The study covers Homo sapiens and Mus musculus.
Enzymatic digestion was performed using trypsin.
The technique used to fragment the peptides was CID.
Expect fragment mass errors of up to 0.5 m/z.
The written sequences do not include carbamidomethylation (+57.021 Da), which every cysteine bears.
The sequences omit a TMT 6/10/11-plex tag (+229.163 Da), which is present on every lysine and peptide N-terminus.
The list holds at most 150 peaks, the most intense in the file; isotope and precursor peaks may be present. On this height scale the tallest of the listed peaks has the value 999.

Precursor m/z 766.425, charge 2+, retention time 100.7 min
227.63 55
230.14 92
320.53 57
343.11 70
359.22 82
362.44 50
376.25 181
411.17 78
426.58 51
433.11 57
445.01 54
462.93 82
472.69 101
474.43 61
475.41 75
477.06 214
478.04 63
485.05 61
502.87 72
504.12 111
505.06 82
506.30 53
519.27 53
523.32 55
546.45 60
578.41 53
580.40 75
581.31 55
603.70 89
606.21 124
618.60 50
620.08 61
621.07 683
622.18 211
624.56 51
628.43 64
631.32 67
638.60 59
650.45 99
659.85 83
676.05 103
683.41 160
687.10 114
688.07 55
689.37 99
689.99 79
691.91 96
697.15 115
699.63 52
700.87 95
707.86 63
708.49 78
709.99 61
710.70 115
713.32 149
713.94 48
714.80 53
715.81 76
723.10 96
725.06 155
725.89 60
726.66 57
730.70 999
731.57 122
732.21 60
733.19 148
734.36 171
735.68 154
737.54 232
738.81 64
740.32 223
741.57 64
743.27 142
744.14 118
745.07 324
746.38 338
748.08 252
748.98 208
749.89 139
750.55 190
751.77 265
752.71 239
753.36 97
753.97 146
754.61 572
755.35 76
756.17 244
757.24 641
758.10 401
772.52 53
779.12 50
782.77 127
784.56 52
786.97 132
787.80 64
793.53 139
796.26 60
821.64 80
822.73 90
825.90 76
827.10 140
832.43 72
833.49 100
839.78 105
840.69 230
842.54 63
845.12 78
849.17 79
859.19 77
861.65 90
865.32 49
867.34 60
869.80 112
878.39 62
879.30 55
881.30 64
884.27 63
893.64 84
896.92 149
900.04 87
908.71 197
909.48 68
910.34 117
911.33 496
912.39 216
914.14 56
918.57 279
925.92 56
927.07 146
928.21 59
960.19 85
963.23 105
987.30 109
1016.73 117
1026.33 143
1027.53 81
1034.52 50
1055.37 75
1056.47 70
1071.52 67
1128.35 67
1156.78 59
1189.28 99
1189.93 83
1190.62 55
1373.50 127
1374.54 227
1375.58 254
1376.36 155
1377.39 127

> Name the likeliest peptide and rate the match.
LYDASFETK
P(correct): 99%
Close rivals: n/a

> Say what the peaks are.
343.11 -> b(1); 376.25 -> y(1); 477.06 -> y(2); 606.21 -> y(3); 621.07 -> b(3); 622.18 -> b(3) iso1; 753.36 -> y(4); 757.24 -> p-H2O 2+; 779.12 -> b(5); 911.33 -> y(6); 912.39 -> y(6) iso1; 1026.33 -> y(7); 1027.53 -> y(7) iso1; 1055.37 -> b(7); 1189.28 -> y(8)